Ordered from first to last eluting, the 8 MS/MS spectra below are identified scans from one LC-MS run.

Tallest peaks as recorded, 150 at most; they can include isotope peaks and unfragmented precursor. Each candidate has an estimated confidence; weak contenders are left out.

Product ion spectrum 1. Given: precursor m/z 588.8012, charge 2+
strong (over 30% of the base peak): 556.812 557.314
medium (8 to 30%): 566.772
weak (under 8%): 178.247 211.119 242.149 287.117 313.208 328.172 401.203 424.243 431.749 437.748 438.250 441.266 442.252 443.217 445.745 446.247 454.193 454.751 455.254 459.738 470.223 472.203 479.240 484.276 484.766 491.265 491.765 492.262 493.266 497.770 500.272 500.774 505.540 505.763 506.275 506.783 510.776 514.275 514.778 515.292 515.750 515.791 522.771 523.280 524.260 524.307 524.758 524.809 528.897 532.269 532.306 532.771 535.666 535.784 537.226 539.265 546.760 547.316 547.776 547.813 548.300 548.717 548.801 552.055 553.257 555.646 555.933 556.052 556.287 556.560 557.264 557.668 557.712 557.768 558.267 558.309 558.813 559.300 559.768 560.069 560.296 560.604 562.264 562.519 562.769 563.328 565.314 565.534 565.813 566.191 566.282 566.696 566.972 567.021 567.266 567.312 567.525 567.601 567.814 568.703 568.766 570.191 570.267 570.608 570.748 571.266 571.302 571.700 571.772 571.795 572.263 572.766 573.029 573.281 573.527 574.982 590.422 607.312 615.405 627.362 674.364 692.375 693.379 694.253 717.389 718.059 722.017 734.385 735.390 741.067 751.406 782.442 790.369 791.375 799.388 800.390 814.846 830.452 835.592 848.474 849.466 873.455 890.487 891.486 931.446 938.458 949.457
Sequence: ARTYLERHM
Est. probability: 90%
Error: +0.8 ppm | Explained intensity: 10% | Order not shown by the fragments: A1-R2, T3-E6
Fragment annotation:
b2-NH3	211.12
y2	287.12
y3	443.22
b7++	445.75
b7++ isotope	446.25
b8-NH3++	505.76
b8++	514.28
b8++ isotope	514.78
b6	734.39
b6 isotope	735.39
b7-NH3	873.46
b7	890.49
b7 isotope	891.49
y7-H2O	931.45
y7	949.46

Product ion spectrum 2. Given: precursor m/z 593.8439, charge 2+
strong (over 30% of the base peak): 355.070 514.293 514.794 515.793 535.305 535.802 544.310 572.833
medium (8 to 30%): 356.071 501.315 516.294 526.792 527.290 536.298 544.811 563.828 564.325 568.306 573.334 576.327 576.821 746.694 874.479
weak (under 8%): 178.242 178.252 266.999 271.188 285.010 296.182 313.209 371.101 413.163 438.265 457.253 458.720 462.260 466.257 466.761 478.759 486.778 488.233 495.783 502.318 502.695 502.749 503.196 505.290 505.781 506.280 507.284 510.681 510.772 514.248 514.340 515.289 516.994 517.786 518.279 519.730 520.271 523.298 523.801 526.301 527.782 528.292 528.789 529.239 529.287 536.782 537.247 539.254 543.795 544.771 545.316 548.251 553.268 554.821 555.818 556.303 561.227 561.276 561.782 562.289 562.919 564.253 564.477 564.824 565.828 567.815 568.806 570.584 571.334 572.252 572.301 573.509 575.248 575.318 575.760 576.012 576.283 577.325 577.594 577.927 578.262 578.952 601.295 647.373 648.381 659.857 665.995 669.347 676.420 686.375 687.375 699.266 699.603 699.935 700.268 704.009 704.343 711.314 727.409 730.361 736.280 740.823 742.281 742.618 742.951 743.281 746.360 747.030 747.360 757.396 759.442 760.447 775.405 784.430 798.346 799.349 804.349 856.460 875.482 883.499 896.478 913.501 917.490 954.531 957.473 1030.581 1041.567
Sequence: RRFPEQVRV
Est. probability: 99%
Error: +0.1 ppm | Explained intensity: 32% | Order not shown by the fragments: P4-E5, Q6-V7
Fragment annotation:
b2-NH3	296.18
b2	313.21
b7++	457.25
y4	501.32
y4 isotope	502.32
y8++	515.79
y8++ isotope	516.29
b8-H2O++	526.30
b8-NH3++	526.79
b8-NH3++ isotope	527.29
b8++	535.31
b8++ isotope	535.80
b8++ 2nd isotope	536.30
b5-NH3	669.35
b5	686.38
b5 isotope	687.38
y6	727.41
y7	874.48
y7 isotope	875.48
b7-NH3	896.48
b7	913.50
y8	1030.58

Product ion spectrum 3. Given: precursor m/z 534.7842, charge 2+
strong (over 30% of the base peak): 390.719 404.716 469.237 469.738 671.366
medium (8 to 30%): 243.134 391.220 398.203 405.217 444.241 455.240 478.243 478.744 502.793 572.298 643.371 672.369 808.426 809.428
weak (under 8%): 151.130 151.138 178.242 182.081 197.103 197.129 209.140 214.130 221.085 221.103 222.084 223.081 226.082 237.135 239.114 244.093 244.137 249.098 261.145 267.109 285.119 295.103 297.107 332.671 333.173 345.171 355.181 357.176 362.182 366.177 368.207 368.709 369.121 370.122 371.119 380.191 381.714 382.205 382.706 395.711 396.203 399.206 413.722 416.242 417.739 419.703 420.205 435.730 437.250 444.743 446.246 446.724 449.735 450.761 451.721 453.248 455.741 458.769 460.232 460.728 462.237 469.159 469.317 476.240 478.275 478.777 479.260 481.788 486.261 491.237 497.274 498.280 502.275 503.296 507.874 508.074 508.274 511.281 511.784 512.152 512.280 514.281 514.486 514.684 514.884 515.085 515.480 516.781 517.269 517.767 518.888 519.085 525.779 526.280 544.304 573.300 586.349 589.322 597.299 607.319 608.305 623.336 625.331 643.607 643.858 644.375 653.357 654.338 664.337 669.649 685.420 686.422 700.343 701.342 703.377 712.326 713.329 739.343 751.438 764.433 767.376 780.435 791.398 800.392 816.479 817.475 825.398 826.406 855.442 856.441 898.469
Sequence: GRMVQVHEL
Est. probability: 99%
Error: -0.7 ppm | Explained intensity: 66% | Order not shown by the fragments: G1-R2
Fragment annotation:
b2-NH3	197.10
internal VH-CO	209.14
b2	214.13
internal VH	237.14
internal HE-CO	239.11
y2-H2O	243.13
y2-H2O isotope	244.14
internal HE-H2O	249.10
y2	261.15
internal HE	267.11
b3	345.17
internal VHE	366.18
y3-H2O	380.19
b7-H2O++	395.71
b7-NH3++	396.20
y3	398.20
y3 isotope	399.21
b7++	404.72
b7++ isotope	405.22
a4	416.24
b4	444.24
b8-H2O++	460.23
b8-NH3++	460.73
b8++	469.24
b8++ isotope	469.74
y4-H2O	479.26
y4	497.27
y4 isotope	498.28
precursor-H2O++	525.78
a5	544.30
b5	572.30
b5 isotope	573.30
y5-H2O	607.32
y5-NH3	608.31
y5	625.33
a6	643.37
a6 isotope	644.38
b6-H2O	653.36
b6-NH3	654.34
b6	671.37
b6 isotope	672.37
a7	780.44
b7-NH3	791.40
b7	808.43
b7 isotope	809.43
y7	855.44
y7 isotope	856.44

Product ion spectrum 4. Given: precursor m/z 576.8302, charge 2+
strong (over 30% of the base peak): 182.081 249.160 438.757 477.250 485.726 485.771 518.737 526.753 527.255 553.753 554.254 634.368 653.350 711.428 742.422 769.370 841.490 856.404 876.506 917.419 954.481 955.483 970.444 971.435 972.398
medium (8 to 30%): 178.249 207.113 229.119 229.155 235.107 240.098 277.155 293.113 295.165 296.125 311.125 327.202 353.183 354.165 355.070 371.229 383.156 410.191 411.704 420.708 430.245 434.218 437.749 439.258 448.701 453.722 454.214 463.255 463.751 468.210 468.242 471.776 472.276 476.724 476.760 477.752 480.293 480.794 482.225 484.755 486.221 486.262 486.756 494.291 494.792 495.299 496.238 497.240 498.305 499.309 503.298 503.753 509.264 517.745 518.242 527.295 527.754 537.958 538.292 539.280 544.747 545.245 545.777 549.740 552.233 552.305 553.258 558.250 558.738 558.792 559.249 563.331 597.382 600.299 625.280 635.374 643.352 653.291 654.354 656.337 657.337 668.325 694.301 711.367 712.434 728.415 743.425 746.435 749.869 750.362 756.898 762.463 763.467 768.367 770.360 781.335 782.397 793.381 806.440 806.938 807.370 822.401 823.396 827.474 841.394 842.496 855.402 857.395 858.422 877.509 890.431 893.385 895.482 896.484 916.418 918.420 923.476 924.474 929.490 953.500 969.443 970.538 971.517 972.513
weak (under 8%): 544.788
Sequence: YLNKARQLF
Est. probability: 90%
Error: +0.6 ppm | Explained intensity: 12% | Order not shown by the fragments: Y1-L2
Fragment annotation:
a2	249.16
b2	277.16
y7-NH3++	430.25
b7++	437.75
y7++	438.76
y7++ isotope	439.26
b8++	494.29
b8++ isotope	494.79
b8++ 2nd isotope	495.30
y4	563.33
y5	634.37
y5 isotope	635.37
b6-H2O	728.42
b6	746.44
y6	762.46
y6 isotope	763.47
y7	876.51
y7 isotope	877.51
Apparently also in the isolation window: YAFRETSNY/2 at m/z 575.76, with y1 182.08, b2 235.11, y2 296.13, y3 383.16, b6 768.37, b7 855.40, y7 916.42, b8 969.44

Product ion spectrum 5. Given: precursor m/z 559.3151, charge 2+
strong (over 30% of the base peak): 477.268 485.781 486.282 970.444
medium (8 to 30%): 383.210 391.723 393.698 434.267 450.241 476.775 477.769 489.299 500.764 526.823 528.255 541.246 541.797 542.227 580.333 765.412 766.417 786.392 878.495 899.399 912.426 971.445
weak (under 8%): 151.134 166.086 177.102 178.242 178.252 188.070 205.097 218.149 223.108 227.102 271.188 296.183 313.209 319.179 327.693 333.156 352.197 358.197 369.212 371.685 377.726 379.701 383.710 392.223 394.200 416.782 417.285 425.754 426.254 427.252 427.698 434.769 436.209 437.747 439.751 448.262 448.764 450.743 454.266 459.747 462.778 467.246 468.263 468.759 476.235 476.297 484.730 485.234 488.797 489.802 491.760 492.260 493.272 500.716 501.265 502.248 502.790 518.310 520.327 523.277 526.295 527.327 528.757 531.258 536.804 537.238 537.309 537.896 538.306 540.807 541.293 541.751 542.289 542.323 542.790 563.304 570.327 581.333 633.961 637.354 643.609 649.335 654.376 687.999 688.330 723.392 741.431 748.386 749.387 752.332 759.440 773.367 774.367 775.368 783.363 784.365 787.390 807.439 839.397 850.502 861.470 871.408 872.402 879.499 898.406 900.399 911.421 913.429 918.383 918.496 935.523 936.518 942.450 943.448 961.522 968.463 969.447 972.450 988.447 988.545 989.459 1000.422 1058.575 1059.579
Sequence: RRNGLGQLGF
Est. probability: 99%
Error: +0.4 ppm | Explained intensity: 17% | Order not shown by the fragments: G4-G6
Fragment annotation:
y1	166.09
y2-H2O	205.10
y2	223.11
b2-NH3	296.18
b2	313.21
b6-NH3++	319.18
b6++	327.69
b7-NH3++	383.21
b7-NH3++ isotope	383.71
b7++	391.72
b7++ isotope	392.22
b3	427.25
b8-NH3++	439.75
b8++	448.26
b8++ isotope	448.76
b4-NH3	467.25
b9-NH3++	468.26
b9++	476.78
b5-NH3	580.33
b5-NH3 isotope	581.33
b6-NH3	637.35
b6	654.38
b7-NH3	765.41
b7-NH3 isotope	766.42
b8-NH3	878.50
b8-NH3 isotope	879.50
b9-NH3	935.52
b9-NH3 isotope	936.52
y9	961.52

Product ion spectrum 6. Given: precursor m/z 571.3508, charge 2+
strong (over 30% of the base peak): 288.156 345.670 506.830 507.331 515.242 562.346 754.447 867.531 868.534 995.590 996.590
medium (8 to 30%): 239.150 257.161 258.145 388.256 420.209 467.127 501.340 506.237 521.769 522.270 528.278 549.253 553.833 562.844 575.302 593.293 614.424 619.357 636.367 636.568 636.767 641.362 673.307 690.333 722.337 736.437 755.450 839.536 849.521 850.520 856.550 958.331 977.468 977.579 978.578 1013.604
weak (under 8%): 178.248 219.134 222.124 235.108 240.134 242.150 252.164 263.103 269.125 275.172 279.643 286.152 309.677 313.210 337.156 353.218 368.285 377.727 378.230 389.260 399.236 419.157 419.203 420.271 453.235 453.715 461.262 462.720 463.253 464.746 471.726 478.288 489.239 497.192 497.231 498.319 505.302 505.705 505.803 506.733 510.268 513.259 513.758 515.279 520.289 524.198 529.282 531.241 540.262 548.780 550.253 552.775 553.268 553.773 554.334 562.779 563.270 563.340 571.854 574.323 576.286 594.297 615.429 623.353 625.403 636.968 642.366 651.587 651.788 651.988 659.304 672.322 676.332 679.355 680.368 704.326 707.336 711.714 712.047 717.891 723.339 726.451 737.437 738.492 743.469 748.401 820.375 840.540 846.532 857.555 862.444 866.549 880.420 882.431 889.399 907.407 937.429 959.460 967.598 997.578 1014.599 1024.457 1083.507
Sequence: ERLELLLQK
Est. probability: 99%
Error: +0.3 ppm | Explained intensity: 49% | Order not shown by the fragments: none
Fragment annotation:
internal LQ	242.15
y2-H2O	257.16
y2-NH3	258.15
b2-NH3	269.13
y2	275.17
b2	286.15
b6++	377.73
y3	388.26
y3 isotope	389.26
b3	399.24
y7-NH3++	420.27
y8-NH3++	498.32
y4	501.34
y8++	506.83
y8++ isotope	507.33
b4-H2O	510.27
b4	528.28
b4 isotope	529.28
precursor-H2O++	562.35
precursor-H2O++ isotope	562.84
y5	614.42
y5 isotope	615.43
b5-H2O	623.35
b5	641.36
b5 isotope	642.37
a6	726.45
b6-H2O	736.44
b6-H2O isotope	737.44
y6	743.47
b6	754.45
b6 isotope	755.45
a7	839.54
a7 isotope	840.54
b7-H2O	849.52
b7-H2O isotope	850.52
y7	856.55
y7 isotope	857.56
b7	867.53
b7 isotope	868.53
a8	967.60
b8-H2O	977.58
b8-H2O isotope	978.58
b8	995.59
b8 isotope	996.59

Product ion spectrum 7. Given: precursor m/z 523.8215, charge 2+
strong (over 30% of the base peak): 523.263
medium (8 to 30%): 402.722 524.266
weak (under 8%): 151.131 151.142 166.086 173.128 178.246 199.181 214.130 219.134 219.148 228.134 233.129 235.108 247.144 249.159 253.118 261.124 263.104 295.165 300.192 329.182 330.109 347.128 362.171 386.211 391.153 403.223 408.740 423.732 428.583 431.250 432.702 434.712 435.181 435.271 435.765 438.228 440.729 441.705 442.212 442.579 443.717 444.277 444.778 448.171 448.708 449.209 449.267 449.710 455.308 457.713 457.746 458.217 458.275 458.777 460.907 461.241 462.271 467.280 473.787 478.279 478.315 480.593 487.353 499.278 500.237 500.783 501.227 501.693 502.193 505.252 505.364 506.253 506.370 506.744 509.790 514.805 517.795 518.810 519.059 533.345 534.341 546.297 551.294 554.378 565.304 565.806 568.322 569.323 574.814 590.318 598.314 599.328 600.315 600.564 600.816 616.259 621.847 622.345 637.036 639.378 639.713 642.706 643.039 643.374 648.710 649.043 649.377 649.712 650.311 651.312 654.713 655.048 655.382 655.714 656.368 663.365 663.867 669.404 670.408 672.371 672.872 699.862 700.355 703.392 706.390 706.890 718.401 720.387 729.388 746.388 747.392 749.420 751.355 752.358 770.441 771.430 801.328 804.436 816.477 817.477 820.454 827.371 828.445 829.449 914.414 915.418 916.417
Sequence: GRIKVDFVI
Est. probability: 90%
Error: +0.0 ppm | Explained intensity: 6% | Order not shown by the fragments: G1-R2, I3-K4
Fragment annotation:
b2	214.13
b7++	408.74
b8-H2O++	449.27
b4	455.31
b8++	458.28
b8++ isotope	458.78
b5	554.38
b6	669.40
b6 isotope	670.41
b7	816.48
b7 isotope	817.48

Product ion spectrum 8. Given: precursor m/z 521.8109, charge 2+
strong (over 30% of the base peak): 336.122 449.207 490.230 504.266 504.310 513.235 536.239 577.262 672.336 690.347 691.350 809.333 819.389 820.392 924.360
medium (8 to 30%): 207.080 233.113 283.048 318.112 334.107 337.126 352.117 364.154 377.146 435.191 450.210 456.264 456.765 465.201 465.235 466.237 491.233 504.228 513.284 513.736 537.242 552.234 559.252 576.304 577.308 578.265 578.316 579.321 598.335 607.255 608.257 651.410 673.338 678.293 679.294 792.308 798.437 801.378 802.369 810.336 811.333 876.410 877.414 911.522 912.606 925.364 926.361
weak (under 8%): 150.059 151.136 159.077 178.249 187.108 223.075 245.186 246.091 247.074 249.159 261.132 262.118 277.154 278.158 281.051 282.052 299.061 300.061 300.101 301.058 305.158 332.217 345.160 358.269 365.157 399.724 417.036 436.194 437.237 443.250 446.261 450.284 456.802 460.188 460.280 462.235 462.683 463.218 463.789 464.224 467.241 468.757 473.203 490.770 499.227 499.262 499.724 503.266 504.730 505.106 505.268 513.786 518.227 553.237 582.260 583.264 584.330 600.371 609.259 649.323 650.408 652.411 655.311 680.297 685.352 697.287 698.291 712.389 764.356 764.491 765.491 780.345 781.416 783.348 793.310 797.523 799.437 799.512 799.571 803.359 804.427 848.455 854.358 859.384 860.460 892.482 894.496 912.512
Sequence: SLIENQILL
Est. probability: 90%
Error: +0.2 ppm | Explained intensity: 4% | Order not shown by the fragments: S1-E4, N5-Q6
Fragment annotation:
y2	245.19
y3	358.27
b4	443.25
y5	600.37
b6	685.35
y6-NH3	712.39
b7-NH3	781.42
b7	798.44
b7 isotope	799.44
b8-NH3	894.50
b8	911.52

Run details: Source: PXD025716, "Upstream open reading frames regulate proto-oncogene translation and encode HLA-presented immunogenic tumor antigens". Species of origin: Homo sapiens. Experimental condition: material: CD34-enriched hematopoietic progenitor cells from mobilized blood; clinical group: benign (no hematological malignancy); extract: HLA class I peptides (W6/32 immunoaffinity); method: nano-LC-MS/MS, Orbitrap Fusion Lumos, CID, positive. No protease digestion was performed before the peptides were measured. The method of fragmentation was CID.